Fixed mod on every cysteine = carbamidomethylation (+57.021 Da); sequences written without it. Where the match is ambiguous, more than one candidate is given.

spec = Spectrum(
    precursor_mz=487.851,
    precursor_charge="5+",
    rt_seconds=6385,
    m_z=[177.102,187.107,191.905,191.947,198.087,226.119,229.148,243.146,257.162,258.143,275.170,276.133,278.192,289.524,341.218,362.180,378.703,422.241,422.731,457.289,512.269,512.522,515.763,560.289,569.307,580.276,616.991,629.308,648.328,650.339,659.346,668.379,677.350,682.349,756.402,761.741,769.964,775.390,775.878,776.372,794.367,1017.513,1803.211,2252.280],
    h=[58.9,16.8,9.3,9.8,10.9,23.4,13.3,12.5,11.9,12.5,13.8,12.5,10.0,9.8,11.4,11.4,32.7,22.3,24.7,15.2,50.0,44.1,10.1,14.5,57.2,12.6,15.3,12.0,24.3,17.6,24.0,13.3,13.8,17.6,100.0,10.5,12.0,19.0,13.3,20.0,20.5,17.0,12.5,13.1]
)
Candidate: GGAGFPTGLKWSFMNKPSDGRPK (90%)
Modified residues: none
Formula: C110H167N31O30S
Calculated mass: 2434.2216 Da
Matched intensity: 30%
Cleavages seen: 7 of 22
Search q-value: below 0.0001
Precursor neutral mass: 2434.219 Da
Ions assigned:
| m/z | ion |
|---|---|
| 756.402 | y7 |
| 378.703 | y7²⁺ |
| 659.346 | y6 |
| 776.372 | b15²⁺ |
| 775.390 | y13²⁺ |
| 650.339 | y17³⁺ |
| 682.349 | y12²⁺ |
| 457.289 | y4 |
| 229.148 | y4²⁺ |
| 276.133 | int. AGF |
Probably mixed in: GSATKDFSVFFQK/3 at m/z 487.92, with y2 275.170, y3 422.241, y4 569.307, y5 668.379, b8 794.367

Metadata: The study covers Homo sapiens and Mus musculus. The protease used was trypsin. What were the spectra measured on? Q Exactive.